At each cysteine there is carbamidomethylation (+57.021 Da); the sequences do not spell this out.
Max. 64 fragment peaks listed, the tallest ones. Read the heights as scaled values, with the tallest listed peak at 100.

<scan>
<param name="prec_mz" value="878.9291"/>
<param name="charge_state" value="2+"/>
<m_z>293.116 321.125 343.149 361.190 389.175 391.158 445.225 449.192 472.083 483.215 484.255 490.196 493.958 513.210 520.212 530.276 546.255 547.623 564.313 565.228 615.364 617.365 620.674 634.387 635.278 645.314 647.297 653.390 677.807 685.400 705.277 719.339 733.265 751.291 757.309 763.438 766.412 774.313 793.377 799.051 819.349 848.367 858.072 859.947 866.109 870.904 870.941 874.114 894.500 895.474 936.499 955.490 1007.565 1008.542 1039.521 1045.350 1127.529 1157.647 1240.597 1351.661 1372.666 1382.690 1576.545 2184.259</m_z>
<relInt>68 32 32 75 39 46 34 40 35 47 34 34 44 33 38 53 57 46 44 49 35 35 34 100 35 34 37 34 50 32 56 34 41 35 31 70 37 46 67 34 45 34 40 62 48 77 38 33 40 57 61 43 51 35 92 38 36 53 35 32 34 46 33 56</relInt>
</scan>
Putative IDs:
1. YEIDNDLMEFNILK (good, 90%)
Modifications: none
Monoisotopic mass: 1755.8389 Da
Matched intensity: 15%
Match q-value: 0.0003
Observed mass: 1755.844 Da
Order not shown by the fragments: Y1-E2, D4-N5, L7-M8, F10-K14
Labelled peaks: 293.116 = b2, 617.365 = y5-NH3, 634.387 = y5, 635.278 = b5, 733.265 = b6-NH3, 763.438 = y6, 1007.565 = y8, 1351.661 = y11

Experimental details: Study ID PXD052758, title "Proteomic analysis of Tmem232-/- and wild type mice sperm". Sampled organism(s): Mus musculus. Conditions of this sample: material: sperm from caudal epididymis; time: 8 weeks old; multiplexed genotypes: Tmem232 knockout and wild type. Protein cleavage by trypsin. Instrument = timsTOF Pro. Charge deconvolution was applied to those fragments whose charge was readable.